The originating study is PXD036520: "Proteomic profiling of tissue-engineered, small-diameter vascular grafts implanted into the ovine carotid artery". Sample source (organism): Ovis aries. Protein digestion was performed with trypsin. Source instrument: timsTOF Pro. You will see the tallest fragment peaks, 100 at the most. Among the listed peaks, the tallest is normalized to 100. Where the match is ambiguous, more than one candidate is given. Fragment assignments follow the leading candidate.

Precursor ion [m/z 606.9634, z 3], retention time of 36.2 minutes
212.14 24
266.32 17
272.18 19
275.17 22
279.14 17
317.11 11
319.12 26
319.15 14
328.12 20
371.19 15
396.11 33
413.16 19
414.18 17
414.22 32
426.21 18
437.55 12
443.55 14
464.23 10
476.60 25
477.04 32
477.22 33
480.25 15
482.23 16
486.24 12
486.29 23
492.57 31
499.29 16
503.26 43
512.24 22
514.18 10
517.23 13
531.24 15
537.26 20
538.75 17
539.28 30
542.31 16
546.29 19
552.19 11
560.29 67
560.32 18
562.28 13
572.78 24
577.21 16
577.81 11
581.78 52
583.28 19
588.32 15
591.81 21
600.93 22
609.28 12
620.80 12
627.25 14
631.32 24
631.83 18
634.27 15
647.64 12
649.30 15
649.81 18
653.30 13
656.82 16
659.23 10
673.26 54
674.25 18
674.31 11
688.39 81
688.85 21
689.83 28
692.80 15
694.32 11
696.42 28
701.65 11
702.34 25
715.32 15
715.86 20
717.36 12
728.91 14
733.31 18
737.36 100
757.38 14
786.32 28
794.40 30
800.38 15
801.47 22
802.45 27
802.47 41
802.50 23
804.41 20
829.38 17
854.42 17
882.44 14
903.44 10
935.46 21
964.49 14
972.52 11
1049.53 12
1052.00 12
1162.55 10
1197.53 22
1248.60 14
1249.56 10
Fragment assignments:
503.26	y4+
560.29	y5+
688.39	y6+
801.47	y7+
1162.55	y10+
581.78	y10++
631.32	y11++
737.36	y13++
486.24	y4-NH3+
572.78	y10-H2O++
649.81	b12-H2O++
414.18	int(GPQM)
Best hit: MTLPDVDMDLKGPQMK
How sure: probable
PTMs: none | Formula: C77H131N19O25S3 | Backbone bonds with an ion: 7 of 15 | Measured neutral mass: 1817.868 Da